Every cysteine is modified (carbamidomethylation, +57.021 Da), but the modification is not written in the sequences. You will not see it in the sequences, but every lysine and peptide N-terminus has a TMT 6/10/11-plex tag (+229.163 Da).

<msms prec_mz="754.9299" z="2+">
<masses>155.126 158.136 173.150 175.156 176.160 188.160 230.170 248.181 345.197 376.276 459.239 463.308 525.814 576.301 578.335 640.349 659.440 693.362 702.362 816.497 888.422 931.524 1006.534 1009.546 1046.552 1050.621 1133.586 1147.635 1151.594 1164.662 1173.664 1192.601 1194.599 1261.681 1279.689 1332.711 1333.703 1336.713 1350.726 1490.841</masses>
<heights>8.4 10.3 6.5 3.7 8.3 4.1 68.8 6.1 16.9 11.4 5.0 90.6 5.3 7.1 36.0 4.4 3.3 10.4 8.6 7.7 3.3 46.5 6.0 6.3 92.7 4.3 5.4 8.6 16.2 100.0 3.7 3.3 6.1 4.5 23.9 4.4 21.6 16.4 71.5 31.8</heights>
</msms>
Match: DNKDDSK
ID confidence: 99%
Chemical formula: C55[13C]12H112N13[15N]3O22; Calculated mass: 1507.8451 Da; Matched intensity: 65%; Backbone bonds with an ion: 6 of 6; Protein: Uncharacterized lipoprotein SAV2368 (SAV2368, Q99RQ9); Organism: Staphylococcus aureus; Precursor neutral mass: 1507.845 Da; Stretches of unproven order: none
Peaks accounted for:
tag ion: 230.170
b1: 345.197
y1: 376.276
b2: 459.239
y2: 463.308
y5^2+: 525.814
y3: 578.335
y4: 693.362
internal NKDD: 702.362
b3: 816.497
b4: 931.524
b5: 1046.552
y5: 1050.621
b6: 1133.586
y6-17: 1147.635
y6: 1164.662

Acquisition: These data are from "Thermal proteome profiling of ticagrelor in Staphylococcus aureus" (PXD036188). Sampled organism(s): Staphylococcus aureus. Recorded for this sample: tmt mix: ticagrelor doses and temperatures (2D thermal proteome profiling). The sample was digested using trypsin. Note that the instrument was Q Exactive.